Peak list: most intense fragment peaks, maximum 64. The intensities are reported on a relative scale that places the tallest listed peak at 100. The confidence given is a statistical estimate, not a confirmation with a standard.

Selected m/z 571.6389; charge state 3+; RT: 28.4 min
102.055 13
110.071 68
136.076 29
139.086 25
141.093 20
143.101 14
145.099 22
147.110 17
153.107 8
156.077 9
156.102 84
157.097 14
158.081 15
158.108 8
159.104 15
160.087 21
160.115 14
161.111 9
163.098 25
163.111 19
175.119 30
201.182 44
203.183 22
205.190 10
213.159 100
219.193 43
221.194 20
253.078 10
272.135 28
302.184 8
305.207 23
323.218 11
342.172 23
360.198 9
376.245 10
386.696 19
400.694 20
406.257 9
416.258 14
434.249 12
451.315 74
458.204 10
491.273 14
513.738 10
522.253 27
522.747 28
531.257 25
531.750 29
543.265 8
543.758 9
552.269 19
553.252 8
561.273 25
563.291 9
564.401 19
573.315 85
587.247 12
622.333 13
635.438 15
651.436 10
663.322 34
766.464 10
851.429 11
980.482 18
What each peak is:
H immonium: 110.07
b1+: 376.25
b5++: 400.69
y1+: 451.32
b2+: 491.27
b7++: 531.75
y2+: 564.40
y3+: 651.44
b4+: 663.32
y4+: 766.46
Top candidate: [iTRAQ8plex]-ADGDHFDSLK[iTRAQ8plex], 0.99
PTMs: an iTRAQ 8-plex tag on the N-terminus and an iTRAQ 8-plex tag on K10
Monoisotopic mass: 1711.8991 Da
Intensity explained: 20%
Bonds covered: 8 of 9
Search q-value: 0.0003
From protein: Putative ribosome biogenesis protein bms1 (C7M84_020473, A0A3R7PWI2)
Species: Penaeus vannamei

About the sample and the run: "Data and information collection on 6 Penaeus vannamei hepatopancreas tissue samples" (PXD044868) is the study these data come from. Origin (species): Penaeus vannamei. The sample: material: hepatopancreas; treatment: white spot syndrome virus infection; time: 12 h post infection. Proteolysis was carried out with trypsin. Instrument of acquisition: Q Exactive HF.